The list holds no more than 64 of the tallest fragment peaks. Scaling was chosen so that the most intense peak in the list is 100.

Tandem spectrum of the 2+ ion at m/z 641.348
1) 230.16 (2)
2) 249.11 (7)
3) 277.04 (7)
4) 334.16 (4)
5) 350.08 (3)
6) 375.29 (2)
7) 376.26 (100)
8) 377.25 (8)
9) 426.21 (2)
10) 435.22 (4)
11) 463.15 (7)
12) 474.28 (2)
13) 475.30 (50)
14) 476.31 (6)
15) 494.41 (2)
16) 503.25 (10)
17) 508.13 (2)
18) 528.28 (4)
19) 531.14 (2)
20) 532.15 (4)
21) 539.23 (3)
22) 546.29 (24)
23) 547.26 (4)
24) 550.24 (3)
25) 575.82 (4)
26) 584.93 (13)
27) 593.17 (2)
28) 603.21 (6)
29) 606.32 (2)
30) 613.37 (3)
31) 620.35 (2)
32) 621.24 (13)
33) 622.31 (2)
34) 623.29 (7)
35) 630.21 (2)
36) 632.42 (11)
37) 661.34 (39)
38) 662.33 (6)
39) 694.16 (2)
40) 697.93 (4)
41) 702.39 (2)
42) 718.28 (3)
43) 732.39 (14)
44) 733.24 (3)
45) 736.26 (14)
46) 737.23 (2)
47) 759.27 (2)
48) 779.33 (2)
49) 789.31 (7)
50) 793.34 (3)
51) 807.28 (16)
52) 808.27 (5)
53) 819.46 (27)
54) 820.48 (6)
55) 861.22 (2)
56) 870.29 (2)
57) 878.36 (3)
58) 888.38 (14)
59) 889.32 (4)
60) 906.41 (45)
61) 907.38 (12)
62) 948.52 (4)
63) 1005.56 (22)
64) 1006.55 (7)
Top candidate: IYGESADAVK[+229.1629] (confidence 0.99)
Formula: C54[13C]4H93N12[15N]O19
Protein match: RNA-binding protein FXR1 (FXR1, P51114)
Protein positions: 264-273
Protein's organism: Homo sapiens
Precursor neutral mass: 1280.681 Da
Stretches of unproven order: none
Explained peaks: 249.11: a(2), 277.04: b(2), 334.16: b(3), 376.26: y(1), 377.25: y(1) M+1, 435.22: a(4), 463.15: b(4), 475.30: y(2), 476.31: y(2) M+1, 503.25: y(8)^2, 528.28: y(3)-H2O, 532.15: b(5)-H2O, 546.29: y(3), 547.26: y(3) M+1, 550.24: b(5), 584.93: y(9)^2, 603.21: b(6)-H2O, 621.24: b(6), 622.31: b(6) M+1, 632.42: precursor-H2O^2, 661.34: y(4), 662.33: y(4) M+1, 718.28: b(7)-H2O, 732.39: y(5), 733.24: y(5) M+1, 736.26: b(7), 737.23: b(7) M+1, 789.31: b(8)-H2O, 807.28: b(8), 808.27: b(8) M+1, 819.46: y(6), 820.48: y(6) M+1, 878.36: a(9), 888.38: b(9)-H2O, 889.32: b(9)-H2O M+1, 906.41: b(9), 907.38: b(9) M+1, 948.52: y(7), 1005.56: y(8), 1006.55: y(8) M+1

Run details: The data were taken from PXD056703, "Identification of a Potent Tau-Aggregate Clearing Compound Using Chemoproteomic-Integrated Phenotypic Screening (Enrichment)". The sample comes from Homo sapiens. Recorded for this sample: strain: SH-SY5Y; material: cell lysate; extract: streptavidin enrichment of probe-labelled proteins. Digestion enzyme: trypsin. Tandem mass spectra were obtained on Orbitrap Fusion Lumos by means of CID fragmentation. Low-resolution MS/MS; allow 0.5 m/z on fragment masses.